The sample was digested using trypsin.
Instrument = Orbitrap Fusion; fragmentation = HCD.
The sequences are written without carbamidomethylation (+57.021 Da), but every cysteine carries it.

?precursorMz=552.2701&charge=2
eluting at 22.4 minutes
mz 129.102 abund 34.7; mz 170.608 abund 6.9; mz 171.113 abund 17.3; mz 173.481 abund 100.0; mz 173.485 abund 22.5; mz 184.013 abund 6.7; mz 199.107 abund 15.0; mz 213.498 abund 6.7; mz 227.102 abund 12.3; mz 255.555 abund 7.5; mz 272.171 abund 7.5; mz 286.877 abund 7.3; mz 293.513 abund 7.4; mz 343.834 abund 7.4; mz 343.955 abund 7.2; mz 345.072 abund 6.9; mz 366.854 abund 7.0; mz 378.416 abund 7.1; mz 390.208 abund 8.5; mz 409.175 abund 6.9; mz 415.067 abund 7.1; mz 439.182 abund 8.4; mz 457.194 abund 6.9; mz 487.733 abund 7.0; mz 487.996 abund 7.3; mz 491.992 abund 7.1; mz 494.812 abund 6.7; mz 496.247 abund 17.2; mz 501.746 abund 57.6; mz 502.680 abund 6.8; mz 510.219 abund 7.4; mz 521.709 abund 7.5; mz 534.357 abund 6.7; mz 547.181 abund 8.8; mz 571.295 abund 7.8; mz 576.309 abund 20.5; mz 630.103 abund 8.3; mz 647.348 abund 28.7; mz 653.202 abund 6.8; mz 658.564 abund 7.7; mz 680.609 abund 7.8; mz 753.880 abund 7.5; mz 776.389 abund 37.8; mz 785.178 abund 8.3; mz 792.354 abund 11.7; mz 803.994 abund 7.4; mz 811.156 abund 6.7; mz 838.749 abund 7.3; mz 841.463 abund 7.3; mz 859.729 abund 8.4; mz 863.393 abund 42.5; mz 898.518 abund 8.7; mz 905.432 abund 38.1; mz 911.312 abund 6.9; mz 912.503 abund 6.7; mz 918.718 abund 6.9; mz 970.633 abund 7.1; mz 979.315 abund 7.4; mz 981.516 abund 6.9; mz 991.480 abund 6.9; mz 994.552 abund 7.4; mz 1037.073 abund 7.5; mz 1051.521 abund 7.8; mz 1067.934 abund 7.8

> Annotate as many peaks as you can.
171.113: a2
199.107: b2
390.208: y3
439.182: b4-H2O
457.194: b4
501.746: y9++
510.219: b5-H2O
576.309: y5
647.348: y6
776.389: y7
905.432: y8

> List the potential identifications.
TPEEASVNTR
Estimated probability: 99%

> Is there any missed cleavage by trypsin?
No missed sites.

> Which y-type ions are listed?
y3, y5, y6, y7, y8 and y9.

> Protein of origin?
Peptidase M11 gametolysin domain-containing protein (CHLRE_03g144564v5, A8J363), residues 106 to 115.